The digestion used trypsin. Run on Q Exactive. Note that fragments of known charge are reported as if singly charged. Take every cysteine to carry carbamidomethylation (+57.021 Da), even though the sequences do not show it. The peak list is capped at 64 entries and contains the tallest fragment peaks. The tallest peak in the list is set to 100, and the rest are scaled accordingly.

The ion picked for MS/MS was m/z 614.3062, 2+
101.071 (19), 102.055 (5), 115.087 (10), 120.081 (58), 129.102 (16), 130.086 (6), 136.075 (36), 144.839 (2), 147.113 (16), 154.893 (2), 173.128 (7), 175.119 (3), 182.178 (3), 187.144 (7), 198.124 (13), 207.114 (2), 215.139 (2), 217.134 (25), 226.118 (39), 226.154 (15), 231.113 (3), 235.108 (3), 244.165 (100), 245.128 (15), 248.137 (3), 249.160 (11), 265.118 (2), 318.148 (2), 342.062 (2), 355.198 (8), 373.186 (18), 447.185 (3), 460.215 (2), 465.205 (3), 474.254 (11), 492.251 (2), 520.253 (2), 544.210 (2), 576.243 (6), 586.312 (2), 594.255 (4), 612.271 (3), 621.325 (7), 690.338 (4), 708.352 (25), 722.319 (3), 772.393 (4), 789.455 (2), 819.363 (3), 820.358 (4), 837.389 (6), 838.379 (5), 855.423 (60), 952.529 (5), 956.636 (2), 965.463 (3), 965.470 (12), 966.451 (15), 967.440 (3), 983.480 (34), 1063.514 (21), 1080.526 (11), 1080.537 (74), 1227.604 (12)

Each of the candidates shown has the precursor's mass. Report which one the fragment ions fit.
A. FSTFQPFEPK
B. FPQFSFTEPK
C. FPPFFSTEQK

The answer is B. Matched b and y ions per candidate: 4 for A, 12 for B and 5 for C.

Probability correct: 0.99
Fragment annotation: 101.071 Q immonium, 102.055 E immonium, 120.081 F immonium, 129.102 y1-H2O, 130.086 y1-NH3, 147.113 y1, 198.124 int PQ-CO, 207.114 int FS-CO, 217.134 a2, 226.118 int PQ, 226.154 y2-H2O, 235.108 int FS, 244.165 y2, 245.128 b2, 355.198 y3-H2O, 373.186 b3, 474.254 y4, 492.251 y8(2+), 520.253 b4, 621.325 y5, 690.338 y6-H2O, 708.352 y6, 837.389 b7-H2O, 838.379 b7-NH3, 855.423 y7, 965.470 y8-H2O, 983.480 y8, 1063.514 y9-NH3, 1080.537 y9, 1227.604 prec